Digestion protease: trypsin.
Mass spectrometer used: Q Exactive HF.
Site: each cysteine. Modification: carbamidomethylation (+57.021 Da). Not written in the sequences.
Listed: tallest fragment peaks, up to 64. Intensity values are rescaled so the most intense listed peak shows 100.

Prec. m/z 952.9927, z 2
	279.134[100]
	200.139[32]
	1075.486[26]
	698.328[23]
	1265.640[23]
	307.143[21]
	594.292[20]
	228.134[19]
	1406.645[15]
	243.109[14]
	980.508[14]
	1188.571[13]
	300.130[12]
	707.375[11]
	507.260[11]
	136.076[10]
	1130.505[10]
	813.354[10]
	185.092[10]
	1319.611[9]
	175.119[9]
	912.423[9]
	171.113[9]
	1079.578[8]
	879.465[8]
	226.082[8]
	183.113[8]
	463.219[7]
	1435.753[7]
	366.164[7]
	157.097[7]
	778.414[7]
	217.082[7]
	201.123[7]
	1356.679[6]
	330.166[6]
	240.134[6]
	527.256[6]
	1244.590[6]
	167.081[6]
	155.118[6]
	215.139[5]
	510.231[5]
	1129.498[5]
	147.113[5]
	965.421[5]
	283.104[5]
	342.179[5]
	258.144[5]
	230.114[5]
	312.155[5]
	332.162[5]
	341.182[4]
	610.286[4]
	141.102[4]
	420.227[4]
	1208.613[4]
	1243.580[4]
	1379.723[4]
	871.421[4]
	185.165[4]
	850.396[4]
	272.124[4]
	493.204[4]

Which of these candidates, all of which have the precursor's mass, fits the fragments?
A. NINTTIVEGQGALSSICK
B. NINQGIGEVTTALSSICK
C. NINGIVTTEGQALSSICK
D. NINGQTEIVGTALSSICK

Pick B, NINQGIGEVTTALSSICK. The number of matched b and y ions is 9 for A, 16 for B, 9 for C and 11 for D.

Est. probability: 99%
Assignments: 147.113 (y1), 307.143 (y2), 420.227 (y3), 507.260 (y4), 594.292 (y5), 707.375 (y6), 778.414 (y7), 879.465 (y8), 980.508 (y9), 1079.578 (y10), 1208.613 (y11), 1265.640 (y12), 1435.753 (y14), 228.134 (b2), 342.179 (b3), 527.256 (b5), 510.231 (b5-NH3), 200.139 (a2), 300.130 (int(NQG)), 312.155 (int(EVT-H2O)), 330.166 (int(EVT))
Likely also present: VASELSMIYVDTGAMYR (2+), giving 171.113 (b2), 175.119 (y1), 258.144 (b3), 698.328 (y6), 813.354 (y7), 912.423 (y8), 1075.486 (y9), 1188.571 (y10), 1319.611 (y11), 1406.645 (y12)